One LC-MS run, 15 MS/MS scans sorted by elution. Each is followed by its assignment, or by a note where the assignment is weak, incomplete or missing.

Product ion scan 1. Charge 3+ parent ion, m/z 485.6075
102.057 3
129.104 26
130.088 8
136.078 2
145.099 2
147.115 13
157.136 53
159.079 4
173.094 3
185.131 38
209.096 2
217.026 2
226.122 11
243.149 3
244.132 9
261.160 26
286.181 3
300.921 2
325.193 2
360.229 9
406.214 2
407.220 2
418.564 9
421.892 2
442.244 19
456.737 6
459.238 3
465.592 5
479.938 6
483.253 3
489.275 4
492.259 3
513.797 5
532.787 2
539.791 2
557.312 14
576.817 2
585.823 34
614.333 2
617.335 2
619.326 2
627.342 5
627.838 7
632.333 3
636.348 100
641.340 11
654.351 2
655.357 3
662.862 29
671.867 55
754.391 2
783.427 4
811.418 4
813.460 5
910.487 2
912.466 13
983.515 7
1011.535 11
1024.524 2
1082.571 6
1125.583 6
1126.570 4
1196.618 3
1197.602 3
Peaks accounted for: no ion series assigned
Sequence: unidentified

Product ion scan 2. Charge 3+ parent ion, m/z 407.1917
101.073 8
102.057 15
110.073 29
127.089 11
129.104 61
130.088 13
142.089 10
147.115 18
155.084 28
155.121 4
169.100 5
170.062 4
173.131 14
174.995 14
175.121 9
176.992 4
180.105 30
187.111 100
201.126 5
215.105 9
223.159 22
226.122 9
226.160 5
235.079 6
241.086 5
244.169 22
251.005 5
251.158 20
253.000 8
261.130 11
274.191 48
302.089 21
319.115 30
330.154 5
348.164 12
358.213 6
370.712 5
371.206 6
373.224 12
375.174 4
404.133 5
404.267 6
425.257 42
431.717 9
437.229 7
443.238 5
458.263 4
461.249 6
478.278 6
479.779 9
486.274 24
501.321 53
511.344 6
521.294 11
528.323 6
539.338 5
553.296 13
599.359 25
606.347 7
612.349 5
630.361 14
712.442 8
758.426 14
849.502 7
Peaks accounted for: no ion series assigned
Sequence: no confident match

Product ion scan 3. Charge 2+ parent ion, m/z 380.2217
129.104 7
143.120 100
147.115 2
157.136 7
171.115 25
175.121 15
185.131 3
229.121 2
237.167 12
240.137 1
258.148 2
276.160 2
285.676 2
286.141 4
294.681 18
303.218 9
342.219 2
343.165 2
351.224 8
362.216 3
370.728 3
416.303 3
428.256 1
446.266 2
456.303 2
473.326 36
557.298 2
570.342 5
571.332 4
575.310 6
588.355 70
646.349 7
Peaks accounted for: no ion series assigned
Sequence: none found

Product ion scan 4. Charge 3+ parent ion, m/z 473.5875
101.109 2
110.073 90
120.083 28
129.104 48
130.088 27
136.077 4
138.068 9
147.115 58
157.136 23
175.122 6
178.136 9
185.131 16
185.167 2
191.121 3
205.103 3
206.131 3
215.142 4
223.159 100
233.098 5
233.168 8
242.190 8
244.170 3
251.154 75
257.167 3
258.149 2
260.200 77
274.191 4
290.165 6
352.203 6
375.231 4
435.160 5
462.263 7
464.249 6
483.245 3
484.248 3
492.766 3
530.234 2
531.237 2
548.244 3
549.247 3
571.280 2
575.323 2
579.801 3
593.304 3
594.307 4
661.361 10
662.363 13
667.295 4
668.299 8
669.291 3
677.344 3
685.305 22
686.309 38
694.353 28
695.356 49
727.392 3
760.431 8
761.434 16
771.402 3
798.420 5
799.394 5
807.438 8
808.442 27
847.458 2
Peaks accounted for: 101.109 [imm(K)], 110.073 [imm(H)], 120.083 [imm(F)], 129.104 [y1-H2O], 130.088 [y1-NH3], 147.115 [y1], 233.168 [a2], 242.190 [y2-H2O], 258.149 [internal ASV], 260.200 [y2], 484.248 [y9-NH3^2], 492.766 [y9^2], 571.280 [b11-H2O^2], 579.801 [y11^2], 760.431 [y7], 847.458 [y8]
Sequence: FISSHSASVNEIK - very likely
Calculated monoisotopic mass: 1417.7201 Da

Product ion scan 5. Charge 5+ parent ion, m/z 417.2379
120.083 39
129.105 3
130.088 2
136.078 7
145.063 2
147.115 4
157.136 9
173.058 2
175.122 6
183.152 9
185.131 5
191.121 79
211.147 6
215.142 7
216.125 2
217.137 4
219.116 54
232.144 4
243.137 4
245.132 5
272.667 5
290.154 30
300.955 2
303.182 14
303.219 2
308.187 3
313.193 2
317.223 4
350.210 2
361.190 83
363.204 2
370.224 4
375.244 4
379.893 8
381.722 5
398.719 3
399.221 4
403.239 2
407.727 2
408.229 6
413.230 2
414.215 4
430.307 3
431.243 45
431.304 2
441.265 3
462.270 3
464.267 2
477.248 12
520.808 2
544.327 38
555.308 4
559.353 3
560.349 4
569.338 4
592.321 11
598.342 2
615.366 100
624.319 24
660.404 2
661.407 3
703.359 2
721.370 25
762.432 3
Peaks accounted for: 120.083 [b2-NH3^2], 136.078 [imm(Y)], 175.122 [y1], 350.210 [y5^2], 370.224 [b4], 379.893 [y9^3], 441.265 [b5], 464.267 [y7^2], 520.808 [y8^2], 555.308 [b6], 569.338 [y9^2]
Sequence: RVGGANYQVPIEVRPDRR - likely
Likely interfering peptide: LPFNTSR, 2+, precursor 417.73. Ions: 211.147 [b2], 363.204 [y3], 477.248 [y4], 624.319 [y5], 721.370 [y6]

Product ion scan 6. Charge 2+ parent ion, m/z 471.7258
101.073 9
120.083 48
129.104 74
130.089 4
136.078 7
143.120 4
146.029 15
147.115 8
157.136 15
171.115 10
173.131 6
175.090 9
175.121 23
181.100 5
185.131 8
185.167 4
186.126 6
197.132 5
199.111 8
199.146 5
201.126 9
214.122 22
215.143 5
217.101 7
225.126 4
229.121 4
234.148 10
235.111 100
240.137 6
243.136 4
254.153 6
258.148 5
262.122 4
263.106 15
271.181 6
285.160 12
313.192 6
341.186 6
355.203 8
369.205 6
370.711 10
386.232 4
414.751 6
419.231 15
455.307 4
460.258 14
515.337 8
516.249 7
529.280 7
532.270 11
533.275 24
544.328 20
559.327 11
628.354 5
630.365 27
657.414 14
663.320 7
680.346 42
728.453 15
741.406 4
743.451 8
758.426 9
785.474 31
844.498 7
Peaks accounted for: 101.073 [imm(Q)], 120.083 [imm(F)], 129.104 [y1-H2O], 130.089 [y1-NH3], 147.115 [y1], 234.148 [y2], 235.111 [a2], 263.106 [b2], 419.231 [y4], 516.249 [y5-NH3], 533.275 [y5], 663.320 [y6-NH3], 680.346 [y6]
Sequence: DFFNGQSK - very likely
Calculated monoisotopic mass: 941.4243 Da

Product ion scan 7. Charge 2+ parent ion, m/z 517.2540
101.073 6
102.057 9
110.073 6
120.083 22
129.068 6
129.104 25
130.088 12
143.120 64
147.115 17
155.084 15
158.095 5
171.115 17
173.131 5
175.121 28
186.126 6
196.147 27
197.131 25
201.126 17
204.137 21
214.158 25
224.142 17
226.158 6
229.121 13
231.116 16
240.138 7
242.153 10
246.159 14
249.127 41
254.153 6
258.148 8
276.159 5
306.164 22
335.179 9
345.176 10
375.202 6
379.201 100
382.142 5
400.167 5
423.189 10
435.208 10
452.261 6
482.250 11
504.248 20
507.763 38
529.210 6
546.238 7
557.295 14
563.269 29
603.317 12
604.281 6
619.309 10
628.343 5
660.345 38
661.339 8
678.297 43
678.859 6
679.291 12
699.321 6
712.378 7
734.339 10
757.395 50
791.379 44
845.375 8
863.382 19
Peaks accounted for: no ion series assigned
Sequence: none found

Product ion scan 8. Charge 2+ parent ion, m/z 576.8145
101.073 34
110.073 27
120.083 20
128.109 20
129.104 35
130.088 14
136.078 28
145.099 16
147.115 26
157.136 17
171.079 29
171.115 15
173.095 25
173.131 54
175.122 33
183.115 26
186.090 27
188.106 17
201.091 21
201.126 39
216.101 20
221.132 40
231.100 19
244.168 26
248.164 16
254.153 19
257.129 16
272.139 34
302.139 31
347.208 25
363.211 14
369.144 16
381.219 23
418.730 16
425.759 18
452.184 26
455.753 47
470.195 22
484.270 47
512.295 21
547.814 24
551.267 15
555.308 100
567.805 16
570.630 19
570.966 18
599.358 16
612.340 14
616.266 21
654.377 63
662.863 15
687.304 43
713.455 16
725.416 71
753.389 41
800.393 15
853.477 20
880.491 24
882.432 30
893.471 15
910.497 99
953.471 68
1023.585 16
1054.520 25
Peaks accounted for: no ion series assigned
Sequence: none found

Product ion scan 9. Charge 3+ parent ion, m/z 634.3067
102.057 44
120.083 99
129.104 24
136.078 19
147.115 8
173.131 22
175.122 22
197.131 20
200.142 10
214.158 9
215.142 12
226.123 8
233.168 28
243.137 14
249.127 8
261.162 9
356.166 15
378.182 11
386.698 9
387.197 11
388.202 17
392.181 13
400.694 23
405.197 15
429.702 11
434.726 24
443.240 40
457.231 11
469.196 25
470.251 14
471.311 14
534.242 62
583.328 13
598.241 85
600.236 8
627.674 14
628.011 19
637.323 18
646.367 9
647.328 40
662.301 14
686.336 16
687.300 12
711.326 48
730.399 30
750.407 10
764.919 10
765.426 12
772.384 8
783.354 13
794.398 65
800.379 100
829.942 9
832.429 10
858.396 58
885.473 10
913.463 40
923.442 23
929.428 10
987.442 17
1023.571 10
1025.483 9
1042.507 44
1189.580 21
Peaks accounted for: no ion series assigned
Sequence: unassigned

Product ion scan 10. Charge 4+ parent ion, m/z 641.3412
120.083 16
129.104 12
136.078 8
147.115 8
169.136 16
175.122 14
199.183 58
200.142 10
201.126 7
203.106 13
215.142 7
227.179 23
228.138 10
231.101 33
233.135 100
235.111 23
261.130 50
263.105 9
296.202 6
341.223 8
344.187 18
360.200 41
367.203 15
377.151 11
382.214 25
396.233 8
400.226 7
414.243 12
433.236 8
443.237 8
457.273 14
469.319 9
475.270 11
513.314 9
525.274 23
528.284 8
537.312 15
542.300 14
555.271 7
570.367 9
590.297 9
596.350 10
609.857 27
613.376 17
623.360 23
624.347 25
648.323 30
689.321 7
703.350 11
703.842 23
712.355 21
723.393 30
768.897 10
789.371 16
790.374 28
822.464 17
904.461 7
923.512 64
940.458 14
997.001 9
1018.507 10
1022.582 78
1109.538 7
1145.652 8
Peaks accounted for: no ion series assigned
Sequence: unidentified

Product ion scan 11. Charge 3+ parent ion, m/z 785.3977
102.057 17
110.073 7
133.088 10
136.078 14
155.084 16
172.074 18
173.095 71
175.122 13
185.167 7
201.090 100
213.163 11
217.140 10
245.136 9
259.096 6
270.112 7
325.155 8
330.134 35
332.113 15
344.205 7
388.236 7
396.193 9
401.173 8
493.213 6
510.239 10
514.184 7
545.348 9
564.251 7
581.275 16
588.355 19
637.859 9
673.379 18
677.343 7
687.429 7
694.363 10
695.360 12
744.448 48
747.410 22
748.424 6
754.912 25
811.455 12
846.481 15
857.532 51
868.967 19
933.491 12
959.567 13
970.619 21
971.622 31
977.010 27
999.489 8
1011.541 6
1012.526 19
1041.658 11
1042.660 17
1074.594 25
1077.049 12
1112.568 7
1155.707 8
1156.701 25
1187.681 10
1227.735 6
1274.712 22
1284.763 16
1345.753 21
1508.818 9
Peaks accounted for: no ion series assigned
Sequence: none found

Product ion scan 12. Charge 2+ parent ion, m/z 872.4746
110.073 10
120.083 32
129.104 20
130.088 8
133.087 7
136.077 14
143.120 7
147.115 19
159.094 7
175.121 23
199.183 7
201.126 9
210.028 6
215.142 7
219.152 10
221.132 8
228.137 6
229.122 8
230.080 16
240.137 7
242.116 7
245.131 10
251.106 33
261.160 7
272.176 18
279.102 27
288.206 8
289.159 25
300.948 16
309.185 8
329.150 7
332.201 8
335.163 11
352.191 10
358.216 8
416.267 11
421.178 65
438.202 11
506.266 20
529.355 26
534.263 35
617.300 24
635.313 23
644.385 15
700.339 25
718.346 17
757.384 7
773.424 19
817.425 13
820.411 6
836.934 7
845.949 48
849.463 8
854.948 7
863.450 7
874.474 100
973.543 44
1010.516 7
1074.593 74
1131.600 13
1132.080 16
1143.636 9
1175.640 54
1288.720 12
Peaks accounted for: no ion series assigned
Sequence: unidentified

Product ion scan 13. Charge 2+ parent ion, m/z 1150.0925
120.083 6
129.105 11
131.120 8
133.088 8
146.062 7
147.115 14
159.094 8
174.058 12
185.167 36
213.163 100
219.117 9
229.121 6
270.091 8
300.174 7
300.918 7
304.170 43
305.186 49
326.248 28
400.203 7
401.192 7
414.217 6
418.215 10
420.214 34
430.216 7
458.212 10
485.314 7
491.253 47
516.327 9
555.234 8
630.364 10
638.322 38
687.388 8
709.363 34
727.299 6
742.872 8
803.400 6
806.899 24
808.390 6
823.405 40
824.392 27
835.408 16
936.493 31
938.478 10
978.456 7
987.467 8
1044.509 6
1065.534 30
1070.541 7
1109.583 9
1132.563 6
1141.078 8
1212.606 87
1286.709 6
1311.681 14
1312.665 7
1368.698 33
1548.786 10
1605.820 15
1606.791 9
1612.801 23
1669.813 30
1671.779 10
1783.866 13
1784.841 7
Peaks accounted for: no ion series assigned
Sequence: unassigned

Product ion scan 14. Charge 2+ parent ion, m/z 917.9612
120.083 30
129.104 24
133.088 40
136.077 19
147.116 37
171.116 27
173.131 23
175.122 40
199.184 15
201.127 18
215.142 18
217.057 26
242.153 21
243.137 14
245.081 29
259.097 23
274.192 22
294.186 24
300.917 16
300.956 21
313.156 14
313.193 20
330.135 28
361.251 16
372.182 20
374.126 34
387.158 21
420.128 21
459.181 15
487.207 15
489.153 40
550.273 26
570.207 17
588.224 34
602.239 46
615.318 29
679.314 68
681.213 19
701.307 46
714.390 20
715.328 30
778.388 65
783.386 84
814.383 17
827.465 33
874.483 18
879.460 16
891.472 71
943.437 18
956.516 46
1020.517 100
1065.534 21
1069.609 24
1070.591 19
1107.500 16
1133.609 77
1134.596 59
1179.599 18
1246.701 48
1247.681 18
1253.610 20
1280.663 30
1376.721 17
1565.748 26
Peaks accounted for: no ion series assigned
Sequence: unidentified

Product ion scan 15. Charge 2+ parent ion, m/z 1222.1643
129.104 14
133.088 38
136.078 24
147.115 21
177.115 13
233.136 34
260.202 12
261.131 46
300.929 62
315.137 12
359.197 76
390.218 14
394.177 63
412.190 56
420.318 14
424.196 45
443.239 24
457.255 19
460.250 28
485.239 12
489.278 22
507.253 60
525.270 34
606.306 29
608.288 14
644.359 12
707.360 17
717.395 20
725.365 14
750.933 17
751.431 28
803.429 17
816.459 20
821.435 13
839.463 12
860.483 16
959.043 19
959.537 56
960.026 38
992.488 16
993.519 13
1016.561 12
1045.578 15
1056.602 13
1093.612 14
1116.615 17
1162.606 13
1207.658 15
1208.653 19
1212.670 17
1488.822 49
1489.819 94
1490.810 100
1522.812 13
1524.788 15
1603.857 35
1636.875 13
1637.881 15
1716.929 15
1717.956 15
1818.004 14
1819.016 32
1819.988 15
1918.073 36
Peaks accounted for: no ion series assigned
Sequence: none found

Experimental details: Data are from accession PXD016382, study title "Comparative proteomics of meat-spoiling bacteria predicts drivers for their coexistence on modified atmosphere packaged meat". Conditions of this sample: material: bacterial cells; medium: meat simulation medium; time: exponential growth phase. Proteolytic enzyme: trypsin. Run on Q Exactive HF-X, fragmented with HCD.